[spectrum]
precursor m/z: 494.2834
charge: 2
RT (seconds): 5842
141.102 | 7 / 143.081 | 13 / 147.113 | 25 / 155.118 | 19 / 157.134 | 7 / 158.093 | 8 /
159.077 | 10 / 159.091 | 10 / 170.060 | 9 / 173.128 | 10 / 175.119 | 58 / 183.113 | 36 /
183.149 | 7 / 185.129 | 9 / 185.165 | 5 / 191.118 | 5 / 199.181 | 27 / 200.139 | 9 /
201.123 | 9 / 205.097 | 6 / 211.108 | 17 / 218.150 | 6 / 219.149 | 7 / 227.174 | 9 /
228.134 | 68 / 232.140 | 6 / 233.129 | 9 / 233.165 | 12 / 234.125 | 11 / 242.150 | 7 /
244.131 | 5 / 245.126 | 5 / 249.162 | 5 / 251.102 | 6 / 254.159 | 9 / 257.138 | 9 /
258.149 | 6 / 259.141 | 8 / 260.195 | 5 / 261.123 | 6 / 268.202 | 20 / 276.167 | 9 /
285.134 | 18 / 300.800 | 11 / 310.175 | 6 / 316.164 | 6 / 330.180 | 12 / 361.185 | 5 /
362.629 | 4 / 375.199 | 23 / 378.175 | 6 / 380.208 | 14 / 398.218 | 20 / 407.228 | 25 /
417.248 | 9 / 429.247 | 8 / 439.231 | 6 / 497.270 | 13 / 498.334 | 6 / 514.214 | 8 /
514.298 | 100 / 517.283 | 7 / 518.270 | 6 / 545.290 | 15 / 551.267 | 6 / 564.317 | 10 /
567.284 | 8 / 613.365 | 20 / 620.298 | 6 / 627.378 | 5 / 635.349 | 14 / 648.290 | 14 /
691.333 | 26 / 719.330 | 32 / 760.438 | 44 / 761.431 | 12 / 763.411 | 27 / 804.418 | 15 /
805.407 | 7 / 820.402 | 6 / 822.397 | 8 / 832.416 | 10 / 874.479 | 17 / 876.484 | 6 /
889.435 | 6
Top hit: LNFVPLER
Assignment confidence: firm, 99%
Modifications: none; Formula: C46H74N12O12; Explained intensity: 34%; Source protein: Nardilysin (Nrdc, P47245); Location: 892-899; Neutral mass: 986.552 Da; Residues whose order the peaks leave open: L6-E7
Marked peaks: 158.093 = y1-NH3; 175.119 = y1; 200.139 = a2; 211.108 = b2-NH3; 228.134 = b2; 361.185 = NFV internal; 375.199 = b3; 417.248 = y3; 497.270 = y4-NH3; 514.298 = y4; 613.365 = y5; 760.438 = y6; 874.479 = y7

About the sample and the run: The sample was prepared from Rattus norvegicus. Digestion was done with trypsin. Measured on Q Exactive (HCD).